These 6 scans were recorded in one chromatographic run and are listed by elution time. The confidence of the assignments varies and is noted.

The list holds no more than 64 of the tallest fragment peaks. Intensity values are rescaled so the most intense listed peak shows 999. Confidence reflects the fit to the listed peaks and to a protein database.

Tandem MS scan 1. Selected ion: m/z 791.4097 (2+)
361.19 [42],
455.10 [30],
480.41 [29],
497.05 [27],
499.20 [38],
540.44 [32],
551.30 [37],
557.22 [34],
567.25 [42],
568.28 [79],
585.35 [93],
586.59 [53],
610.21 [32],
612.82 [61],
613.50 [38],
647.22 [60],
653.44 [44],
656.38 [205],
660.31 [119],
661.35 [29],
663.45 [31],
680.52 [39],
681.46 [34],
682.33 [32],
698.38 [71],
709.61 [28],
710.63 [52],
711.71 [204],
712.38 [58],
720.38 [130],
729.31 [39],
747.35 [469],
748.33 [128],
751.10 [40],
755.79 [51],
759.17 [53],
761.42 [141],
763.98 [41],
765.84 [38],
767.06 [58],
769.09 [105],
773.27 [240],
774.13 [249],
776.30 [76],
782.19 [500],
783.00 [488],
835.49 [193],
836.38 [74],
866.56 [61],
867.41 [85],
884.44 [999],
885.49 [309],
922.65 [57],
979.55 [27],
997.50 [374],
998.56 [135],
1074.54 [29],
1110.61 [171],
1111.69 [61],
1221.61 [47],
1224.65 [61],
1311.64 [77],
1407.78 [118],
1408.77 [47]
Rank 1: AAQSNLIHSNK(+57.02)ADR
Match probability: 0.70
Other contenders: other (0.30)
Marked peaks: {"y3": 361.19, "b5-NH3": 455.10, "a6": 557.22, "b6-H2O": 567.25, "b6-NH3": 568.28, "b6": 585.35, "y10++": 612.82, "y11++": 656.38, "y5": 660.31, "y5 isotope": 661.35, "b7-H2O": 680.52, "b7": 698.38, "y12++": 720.38, "y6-H2O": 729.31, "y6": 747.35, "y6 isotope": 748.33, "precursor-H2O++": 782.19, "b8": 835.49, "b8 isotope": 836.38, "y7-NH3": 867.41, "y7": 884.44, "y7 isotope": 885.49, "y8-H2O": 979.55, "y8": 997.50, "y8 isotope": 998.56, "y9": 1110.61, "y9 isotope": 1111.69, "b11": 1221.61, "y10": 1224.65, "y11": 1311.64, "b13": 1407.78, "b13 isotope": 1408.77}

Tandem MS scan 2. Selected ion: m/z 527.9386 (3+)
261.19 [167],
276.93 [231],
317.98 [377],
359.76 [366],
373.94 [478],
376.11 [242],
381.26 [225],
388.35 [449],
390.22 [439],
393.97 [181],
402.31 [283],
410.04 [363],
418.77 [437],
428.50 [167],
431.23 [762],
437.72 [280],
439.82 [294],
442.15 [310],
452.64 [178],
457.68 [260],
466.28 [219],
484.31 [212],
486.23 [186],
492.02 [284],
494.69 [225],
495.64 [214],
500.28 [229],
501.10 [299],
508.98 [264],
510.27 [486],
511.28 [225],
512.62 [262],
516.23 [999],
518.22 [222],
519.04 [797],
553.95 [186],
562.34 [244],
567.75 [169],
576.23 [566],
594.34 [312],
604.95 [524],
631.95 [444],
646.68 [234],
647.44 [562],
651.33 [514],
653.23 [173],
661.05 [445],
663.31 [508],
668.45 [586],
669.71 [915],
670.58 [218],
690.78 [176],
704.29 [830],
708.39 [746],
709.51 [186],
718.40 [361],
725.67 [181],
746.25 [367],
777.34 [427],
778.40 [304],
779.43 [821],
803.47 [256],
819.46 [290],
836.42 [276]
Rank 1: not identified

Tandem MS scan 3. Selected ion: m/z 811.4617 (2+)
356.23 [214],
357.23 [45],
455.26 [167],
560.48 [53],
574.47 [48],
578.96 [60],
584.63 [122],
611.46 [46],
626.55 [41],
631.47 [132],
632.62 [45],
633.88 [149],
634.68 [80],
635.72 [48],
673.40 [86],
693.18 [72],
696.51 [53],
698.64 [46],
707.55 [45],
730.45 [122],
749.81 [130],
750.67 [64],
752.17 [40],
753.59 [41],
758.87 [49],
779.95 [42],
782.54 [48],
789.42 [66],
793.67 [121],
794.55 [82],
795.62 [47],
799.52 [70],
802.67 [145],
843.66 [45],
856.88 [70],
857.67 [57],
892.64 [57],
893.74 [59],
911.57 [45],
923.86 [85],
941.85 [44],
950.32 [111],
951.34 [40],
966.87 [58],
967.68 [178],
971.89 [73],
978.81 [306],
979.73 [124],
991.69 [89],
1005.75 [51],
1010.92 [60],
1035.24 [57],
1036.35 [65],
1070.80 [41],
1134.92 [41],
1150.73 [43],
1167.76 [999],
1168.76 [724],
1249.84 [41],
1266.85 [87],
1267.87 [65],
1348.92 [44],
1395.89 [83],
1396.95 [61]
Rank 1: (+26.02)-TVEVPVQLVGEAVGAK
Match probability: 0.85
Other contenders: other (0.15)
Calculated mass: 1620.9087 Da
Error: +0.1 ppm
From protein: Large ribosomal subunit protein bL25 (rplY, Q99WA2)
Marked peaks: {"b3": 356.23, "b4": 455.26, "y6": 574.47, "y12++": 584.63, "y7": 631.47, "y7 isotope": 632.62, "y13++": 633.88, "y14++": 698.64, "y8": 730.45, "precursor-H2O++": 802.67, "y9": 843.66, "b8": 892.64, "b9": 991.69, "y11": 1070.80, "y12-NH3": 1150.73, "y12": 1167.76, "y12 isotope": 1168.76, "y13-NH3": 1249.84, "y13": 1266.85, "y13 isotope": 1267.87, "y14": 1395.89, "y14 isotope": 1396.95}

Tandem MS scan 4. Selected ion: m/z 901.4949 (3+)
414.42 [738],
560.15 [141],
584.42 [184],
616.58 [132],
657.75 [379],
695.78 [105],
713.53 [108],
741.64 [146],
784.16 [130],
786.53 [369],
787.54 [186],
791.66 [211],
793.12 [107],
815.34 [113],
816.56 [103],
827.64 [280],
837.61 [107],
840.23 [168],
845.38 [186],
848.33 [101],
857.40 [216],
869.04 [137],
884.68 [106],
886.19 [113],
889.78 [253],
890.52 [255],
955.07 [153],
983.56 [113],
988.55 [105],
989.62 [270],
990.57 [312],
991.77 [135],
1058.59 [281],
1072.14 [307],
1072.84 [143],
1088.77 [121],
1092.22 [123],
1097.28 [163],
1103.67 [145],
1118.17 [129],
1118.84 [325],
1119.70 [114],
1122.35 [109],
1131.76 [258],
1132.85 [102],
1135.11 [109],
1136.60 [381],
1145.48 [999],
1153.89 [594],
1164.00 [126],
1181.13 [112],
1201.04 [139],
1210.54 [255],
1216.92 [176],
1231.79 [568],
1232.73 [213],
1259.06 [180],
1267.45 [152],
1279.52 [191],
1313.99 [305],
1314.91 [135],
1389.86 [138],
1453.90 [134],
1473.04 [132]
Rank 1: unidentified

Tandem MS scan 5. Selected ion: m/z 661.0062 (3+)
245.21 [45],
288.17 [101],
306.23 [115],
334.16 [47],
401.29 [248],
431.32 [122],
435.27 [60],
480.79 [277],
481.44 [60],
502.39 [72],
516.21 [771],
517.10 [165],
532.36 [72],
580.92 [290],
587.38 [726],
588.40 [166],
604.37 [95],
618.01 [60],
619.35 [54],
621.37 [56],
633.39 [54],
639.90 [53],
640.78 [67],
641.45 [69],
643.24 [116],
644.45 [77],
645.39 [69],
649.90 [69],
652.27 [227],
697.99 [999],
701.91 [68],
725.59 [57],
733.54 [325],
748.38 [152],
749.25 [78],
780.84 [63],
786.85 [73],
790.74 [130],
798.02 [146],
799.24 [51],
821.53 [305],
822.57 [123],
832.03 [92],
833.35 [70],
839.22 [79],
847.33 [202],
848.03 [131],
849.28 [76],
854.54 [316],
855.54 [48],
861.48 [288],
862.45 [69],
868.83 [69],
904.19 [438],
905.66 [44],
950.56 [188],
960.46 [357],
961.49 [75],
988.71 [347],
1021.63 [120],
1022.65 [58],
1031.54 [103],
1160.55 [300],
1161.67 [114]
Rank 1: (+57.02)-VFDNSQLVAEYAADIIR
Match probability: 0.65
Other contenders: other (0.35)
Marked peaks: {"y2": 288.17, "y3": 401.29, "b7++": 431.32, "b8++": 480.79, "y9-H2O++": 502.39, "b10++": 580.92, "y5": 587.38, "y5 isotope": 588.40, "y6-NH3": 641.45, "b12++": 697.99, "b13++": 733.54, "b6": 748.38, "b6 isotope": 749.25, "b14++": 790.74, "y7": 821.53, "y7 isotope": 822.57, "b15++": 847.33, "b7": 861.48, "b7 isotope": 862.45, "b16++": 904.19, "y8": 950.56, "b8": 960.46, "b8 isotope": 961.49, "y9": 1021.63, "y9 isotope": 1022.65, "b9": 1031.54, "b10": 1160.55, "b10 isotope": 1161.67}

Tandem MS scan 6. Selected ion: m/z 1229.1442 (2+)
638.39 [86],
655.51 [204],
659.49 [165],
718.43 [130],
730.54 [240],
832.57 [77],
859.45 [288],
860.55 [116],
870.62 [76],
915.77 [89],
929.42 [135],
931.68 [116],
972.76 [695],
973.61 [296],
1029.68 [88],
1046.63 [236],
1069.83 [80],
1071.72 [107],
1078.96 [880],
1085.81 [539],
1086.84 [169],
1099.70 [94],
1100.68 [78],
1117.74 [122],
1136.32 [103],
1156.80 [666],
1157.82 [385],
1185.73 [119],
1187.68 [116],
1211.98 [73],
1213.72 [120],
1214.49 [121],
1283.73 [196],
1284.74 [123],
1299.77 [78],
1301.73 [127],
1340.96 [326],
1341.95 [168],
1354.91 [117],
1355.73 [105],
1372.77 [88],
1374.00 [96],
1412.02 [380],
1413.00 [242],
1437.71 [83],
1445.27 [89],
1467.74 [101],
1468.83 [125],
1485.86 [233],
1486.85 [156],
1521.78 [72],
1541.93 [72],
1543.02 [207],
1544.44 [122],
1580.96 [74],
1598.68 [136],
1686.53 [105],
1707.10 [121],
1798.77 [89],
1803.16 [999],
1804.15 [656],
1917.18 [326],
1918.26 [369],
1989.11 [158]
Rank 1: SVDPAANPYMALAAILEAGLD(+57.02)GIK
Match probability: 0.40
Other contenders: SVDPAANPYMALAAILEAGLDGIK(+57.02) (0.25); other (0.35)
Too few site-determining ions to place the modification firmly.
Marked peaks, assuming the first: {"b7-NH3": 638.39, "b7": 655.51, "y6": 659.49, "y7": 730.54, "y9": 972.76, "y9 isotope": 973.61, "b10-NH3": 1029.68, "b10": 1046.63, "y21-H2O++": 1069.83, "y21++": 1078.96, "y10": 1085.81, "y10 isotope": 1086.84, "b11-H2O": 1099.70, "b11": 1117.74, "y22++": 1136.32, "y11": 1156.80, "y11 isotope": 1157.82, "y23++": 1185.73, "b12-NH3": 1213.72, "b13-H2O": 1283.73, "b13": 1301.73, "y13": 1340.96, "y13 isotope": 1341.95, "b14": 1372.77, "y14": 1412.02, "y14 isotope": 1413.00, "b15-NH3": 1468.83, "b15": 1485.86, "b15 isotope": 1486.85, "y15": 1543.02, "b16-H2O": 1580.96, "y17": 1803.16, "y17 isotope": 1804.15, "y18": 1917.18, "y18 isotope": 1918.26}

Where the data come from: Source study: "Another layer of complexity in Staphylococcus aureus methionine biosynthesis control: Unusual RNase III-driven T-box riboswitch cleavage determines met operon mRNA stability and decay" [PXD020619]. The sample is from Staphylococcus aureus subsp. aureus str. Newman. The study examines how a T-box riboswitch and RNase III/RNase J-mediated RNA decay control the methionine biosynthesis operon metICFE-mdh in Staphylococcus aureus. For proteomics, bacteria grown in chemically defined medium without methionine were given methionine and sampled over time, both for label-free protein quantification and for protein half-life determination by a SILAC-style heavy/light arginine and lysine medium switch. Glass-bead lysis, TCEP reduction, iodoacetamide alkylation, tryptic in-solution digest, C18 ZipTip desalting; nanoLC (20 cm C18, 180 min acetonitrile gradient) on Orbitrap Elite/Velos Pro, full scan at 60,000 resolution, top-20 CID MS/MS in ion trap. Sample conditions: strain: Newman; material: cells; medium: chemically defined medium without methionine; treatment: methionine addition after methionine deprivation; dose: 10 mM methionine; time: 240 min after methionine addition; method: Orbitrap Elite, label-free. Proteolytic enzyme: trypsin. Peptides were fragmented with CID. MS2 resolution: low (0.5 m/z tolerance).